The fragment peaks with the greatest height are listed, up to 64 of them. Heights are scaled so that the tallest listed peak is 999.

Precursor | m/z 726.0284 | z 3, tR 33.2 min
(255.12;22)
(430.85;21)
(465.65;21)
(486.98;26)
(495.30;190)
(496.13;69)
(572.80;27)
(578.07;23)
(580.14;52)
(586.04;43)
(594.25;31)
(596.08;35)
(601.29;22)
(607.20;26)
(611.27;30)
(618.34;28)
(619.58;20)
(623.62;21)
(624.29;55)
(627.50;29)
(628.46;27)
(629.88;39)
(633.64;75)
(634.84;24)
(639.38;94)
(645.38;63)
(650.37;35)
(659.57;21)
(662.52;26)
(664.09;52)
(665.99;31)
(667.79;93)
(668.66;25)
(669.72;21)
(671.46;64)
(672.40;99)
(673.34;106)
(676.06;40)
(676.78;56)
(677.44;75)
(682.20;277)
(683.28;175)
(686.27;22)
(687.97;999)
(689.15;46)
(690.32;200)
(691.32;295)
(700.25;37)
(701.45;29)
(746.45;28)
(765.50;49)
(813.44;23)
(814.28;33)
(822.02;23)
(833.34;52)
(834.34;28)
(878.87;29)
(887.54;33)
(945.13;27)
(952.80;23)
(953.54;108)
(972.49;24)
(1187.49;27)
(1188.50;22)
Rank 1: DRMMNGKPKESRNQRSIE (fairly high, 90%)
Theoretical neutral mass: 2175.0637 Da; Precursor mass error: -0.2 ppm; Bonds covered: 7 of 17; Protein: Plasma membrane ATPase 1 (pma1, P09627); Residues: 884-901; Observed mass: 2175.063 Da; Order not shown by the fragments: R2-M3, N5-K7, P8-E10, S11-R12, N13-S16, I17-E18
Peak annotations: 687.97: y17³⁺, 495.30: y8²⁺, 672.40: y11²⁺, 639.38: b16³⁺, 833.34: b7, 887.54: y15²⁺, 594.25: b10²⁺, 746.45: y6, 834.34: b7+i, 1187.49: b10, 972.49: y8-NH3, 822.02: y14²⁺, 255.12: b2-NH3, 1188.50: b10+i

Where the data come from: Organism(s): Schizosaccharomyces pombe OY26. The proteins were cleaved with Asp-N. Instrument = LTQ Orbitrap Elite; fragmentation = CID. Fragment tolerance: 0.5 m/z.